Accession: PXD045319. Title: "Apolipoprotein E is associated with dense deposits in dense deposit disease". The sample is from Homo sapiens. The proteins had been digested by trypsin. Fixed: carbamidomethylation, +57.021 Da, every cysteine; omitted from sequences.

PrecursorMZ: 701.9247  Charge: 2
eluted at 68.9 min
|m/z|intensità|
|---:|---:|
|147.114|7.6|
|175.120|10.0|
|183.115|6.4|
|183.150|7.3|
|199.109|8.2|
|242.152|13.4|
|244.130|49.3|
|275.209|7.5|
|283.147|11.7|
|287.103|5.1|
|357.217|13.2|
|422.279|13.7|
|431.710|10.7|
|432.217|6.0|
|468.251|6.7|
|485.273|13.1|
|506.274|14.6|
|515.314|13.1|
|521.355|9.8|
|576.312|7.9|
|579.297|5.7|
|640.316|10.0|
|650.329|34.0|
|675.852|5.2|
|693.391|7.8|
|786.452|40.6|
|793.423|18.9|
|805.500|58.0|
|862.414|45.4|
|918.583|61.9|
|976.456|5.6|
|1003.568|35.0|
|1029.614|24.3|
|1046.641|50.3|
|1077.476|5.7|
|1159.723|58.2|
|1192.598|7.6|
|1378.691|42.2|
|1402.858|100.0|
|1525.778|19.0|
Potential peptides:
#1 SGVLQLGNIVFKK - 99%
PTMs: none; Molecular formula: C65H111N17O17; Precursor mass error: +0.3 ppm; Bond coverage: 8 of 12; From protein: Myosin-9 (MYH9, P35579)
Peak annotations: precursor (1402.858), y8 (918.583), y10 (1159.723), y7 (805.500), y9 (1046.641), b3 (244.130), y9-NH3 (1029.614), y3 (422.279), internal LQ (242.152), b4 (357.217), y9-NH3++ (515.314), b5 (485.273), y4 (521.355), y1 (147.114), y2 (275.209), b5-NH3 (468.251)